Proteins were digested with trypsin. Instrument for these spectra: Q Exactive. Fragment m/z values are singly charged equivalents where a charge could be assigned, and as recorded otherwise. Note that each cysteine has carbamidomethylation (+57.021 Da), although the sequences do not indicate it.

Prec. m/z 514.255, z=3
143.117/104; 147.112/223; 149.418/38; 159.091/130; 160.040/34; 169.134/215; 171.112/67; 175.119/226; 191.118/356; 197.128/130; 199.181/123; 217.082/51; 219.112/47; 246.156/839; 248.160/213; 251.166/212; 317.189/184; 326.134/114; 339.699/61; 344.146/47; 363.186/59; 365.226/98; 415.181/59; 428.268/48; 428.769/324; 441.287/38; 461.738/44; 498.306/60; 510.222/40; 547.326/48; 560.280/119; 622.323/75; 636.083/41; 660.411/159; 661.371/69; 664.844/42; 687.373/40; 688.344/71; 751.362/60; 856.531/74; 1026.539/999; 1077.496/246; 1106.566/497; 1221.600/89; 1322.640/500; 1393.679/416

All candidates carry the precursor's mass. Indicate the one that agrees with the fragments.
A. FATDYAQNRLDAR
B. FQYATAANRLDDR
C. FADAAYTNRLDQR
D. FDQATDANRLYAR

A, peptide FATDYAQNRLDAR. How many b and y ions match? 7 for A, 2 for B, 4 for C and 5 for D.

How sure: very strong, 99%
Labelled peaks: 175.119: y1; 191.118: a2; 219.112: b2; 246.156: y2; 688.344: y12-H2O++; 1106.566: y9; 1221.600: y10; 1322.640: y11; 1393.679: y12